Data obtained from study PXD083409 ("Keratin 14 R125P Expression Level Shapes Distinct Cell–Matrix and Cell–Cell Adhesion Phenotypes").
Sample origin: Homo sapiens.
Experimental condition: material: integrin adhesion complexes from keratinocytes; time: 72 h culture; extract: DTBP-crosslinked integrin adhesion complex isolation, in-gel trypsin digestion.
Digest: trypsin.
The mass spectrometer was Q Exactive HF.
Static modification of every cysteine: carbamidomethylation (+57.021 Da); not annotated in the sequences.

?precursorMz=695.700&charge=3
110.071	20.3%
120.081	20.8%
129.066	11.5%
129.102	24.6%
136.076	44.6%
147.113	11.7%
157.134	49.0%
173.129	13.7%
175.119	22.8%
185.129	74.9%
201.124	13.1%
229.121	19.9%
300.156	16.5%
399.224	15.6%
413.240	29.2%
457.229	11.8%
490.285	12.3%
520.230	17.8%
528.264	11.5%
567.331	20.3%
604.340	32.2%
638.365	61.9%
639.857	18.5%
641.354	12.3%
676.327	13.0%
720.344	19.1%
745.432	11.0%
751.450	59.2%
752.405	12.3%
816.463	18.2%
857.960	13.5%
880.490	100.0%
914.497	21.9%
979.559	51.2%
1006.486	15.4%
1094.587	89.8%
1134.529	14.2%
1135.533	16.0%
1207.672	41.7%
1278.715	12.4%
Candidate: EQLLEREEEIAELKAER, probability 85%; another sequence or form, probability 15%
Mods: none
Elemental formula: C88H149N25O33
Bond coverage: 5 of 16
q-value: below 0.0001
Neutral mass: 2084.078 Da
Residues the ladder does not order: E1-Q2, L4-I10, E12-E16
Matched peaks:
110.071	20.3% = ?
120.081	20.8% = ?
129.066	11.5% = ?
129.102	24.6% = ?
136.076	44.6% = ?
147.113	11.7% = ?
157.134	49.0% = ?
173.129	13.7% = ?
175.119	22.8% = y1
185.129	74.9% = ?
201.124	13.1% = ?
229.121	19.9% = ?
300.156	16.5% = ?
399.224	15.6% = ?
413.240	29.2% = ?
457.229	11.8% = ?
490.285	12.3% = ?
520.230	17.8% = ?
528.264	11.5% = ?
567.331	20.3% = ?
604.340	32.2% = ?
638.365	61.9% = ?
639.857	18.5% = ?
641.354	12.3% = ?
676.327	13.0% = ?
720.344	19.1% = ?
745.432	11.0% = y6
751.450	59.2% = ?
752.405	12.3% = b6-NH3
816.463	18.2% = y7
857.960	13.5% = y14²⁺
880.490	100.0% = ?
914.497	21.9% = y15²⁺
979.559	51.2% = ?
1006.486	15.4% = ?
1094.587	89.8% = ?
1134.529	14.2% = ?
1135.533	16.0% = ?
1207.672	41.7% = ?
1278.715	12.4% = ?